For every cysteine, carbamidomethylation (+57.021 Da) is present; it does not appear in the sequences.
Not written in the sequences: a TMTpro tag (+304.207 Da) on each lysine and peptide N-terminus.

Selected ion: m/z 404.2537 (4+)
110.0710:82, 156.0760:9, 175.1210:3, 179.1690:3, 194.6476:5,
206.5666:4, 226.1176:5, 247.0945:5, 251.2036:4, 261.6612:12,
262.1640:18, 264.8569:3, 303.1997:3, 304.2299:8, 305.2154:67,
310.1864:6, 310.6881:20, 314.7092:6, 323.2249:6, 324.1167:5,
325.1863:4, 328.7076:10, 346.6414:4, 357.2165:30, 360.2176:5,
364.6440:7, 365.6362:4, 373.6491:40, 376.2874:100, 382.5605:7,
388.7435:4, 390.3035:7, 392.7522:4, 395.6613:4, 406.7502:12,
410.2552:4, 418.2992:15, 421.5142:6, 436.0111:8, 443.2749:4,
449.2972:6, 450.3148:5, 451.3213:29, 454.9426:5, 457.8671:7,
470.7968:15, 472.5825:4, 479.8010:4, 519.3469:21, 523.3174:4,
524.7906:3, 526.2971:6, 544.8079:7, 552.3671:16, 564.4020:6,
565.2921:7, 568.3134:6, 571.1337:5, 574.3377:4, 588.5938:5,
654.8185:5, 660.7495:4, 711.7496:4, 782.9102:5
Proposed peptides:
* LTHGVLHTK	secure, 99%
Modifications: only the fixed ones
Precursor error: -3.3 ppm
Matched intensity: 43%
Bonds covered: 7 of 8
Source protein: 5'-3' exonuclease PLD3 (PLD3, Q8IV08)
Residues: 195-203
Measured neutral mass: 1612.986 Da
Labelled peaks:
- 110.0710: H immonium
- 305.2154: intact tag
- 328.7076: b3++
- 357.2165: b4++
- 390.3035: a1
- 392.7522: y4-H2O++
- 406.7502: b5++
- 418.2992: b1
- 451.3213: y1
- 470.7968: y6-H2O++
- 479.8010: y6++
- 519.3469: b2
- 552.3671: y2

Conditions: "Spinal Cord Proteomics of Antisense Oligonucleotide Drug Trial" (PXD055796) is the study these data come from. The material is from Homo sapiens. Recorded for this sample: run type: fraction series; material: spinal cord tissue; extract: high-pH reversed-phase peptide fraction; fraction: 24. Protease for the digest: trypsin. Run on Orbitrap Astral, fragmented with HCD.